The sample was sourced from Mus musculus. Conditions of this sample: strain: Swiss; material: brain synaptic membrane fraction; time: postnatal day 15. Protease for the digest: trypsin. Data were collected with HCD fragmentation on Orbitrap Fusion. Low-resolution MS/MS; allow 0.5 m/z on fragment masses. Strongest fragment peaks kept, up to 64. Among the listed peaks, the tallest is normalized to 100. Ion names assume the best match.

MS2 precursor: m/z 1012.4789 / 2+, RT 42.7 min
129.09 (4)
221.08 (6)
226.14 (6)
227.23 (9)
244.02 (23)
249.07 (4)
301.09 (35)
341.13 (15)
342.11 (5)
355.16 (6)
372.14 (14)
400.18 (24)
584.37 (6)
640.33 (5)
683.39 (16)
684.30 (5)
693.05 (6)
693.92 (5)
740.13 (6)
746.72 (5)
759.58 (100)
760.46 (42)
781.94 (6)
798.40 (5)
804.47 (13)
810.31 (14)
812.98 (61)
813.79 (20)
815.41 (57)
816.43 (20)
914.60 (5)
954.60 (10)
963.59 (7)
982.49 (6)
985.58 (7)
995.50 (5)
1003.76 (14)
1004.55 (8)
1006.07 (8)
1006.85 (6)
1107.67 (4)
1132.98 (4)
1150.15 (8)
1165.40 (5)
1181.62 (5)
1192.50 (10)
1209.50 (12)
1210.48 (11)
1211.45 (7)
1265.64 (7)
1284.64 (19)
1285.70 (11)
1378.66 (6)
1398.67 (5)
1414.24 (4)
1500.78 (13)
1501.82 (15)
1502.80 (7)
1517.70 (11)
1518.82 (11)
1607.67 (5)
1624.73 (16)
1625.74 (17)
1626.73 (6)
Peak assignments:
- y7, 815.41
- y8, 914.60
- y9, 985.58
- y12, 1284.64
- y13, 1398.67
- y15, 1624.73
- y15++, 812.98
- b2, 244.02
- b3, 301.09
- b4, 400.18
- b12, 1209.50
- y7-NH3, 798.40
- y15-NH3, 1607.67
- b2-H2O, 226.14
- b12-NH3, 1192.50
- a4, 372.14
- prec-H2O++, 1003.76
- y7 isotope, 816.43
- b12 isotope, 1210.48
- y12 isotope, 1285.70
- y15 isotope, 1625.74
Call: NEGVPENPSN[Deamidated]AVPEKTQVN [probable, 95%]
Mods: deamidation on N10
Elemental formula: C84H134N24O34
Monoisotopic mass: 2022.9494 Da
Error: -3.1 ppm
Matched intensity: 45%
Bonds covered: 8 of 18
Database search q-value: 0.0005
Protein's organism: Mus musculus
Neutral mass: 2022.943 Da
Residues the ladder does not order: N1-E2, P5-E6, P8-N10, P13-N19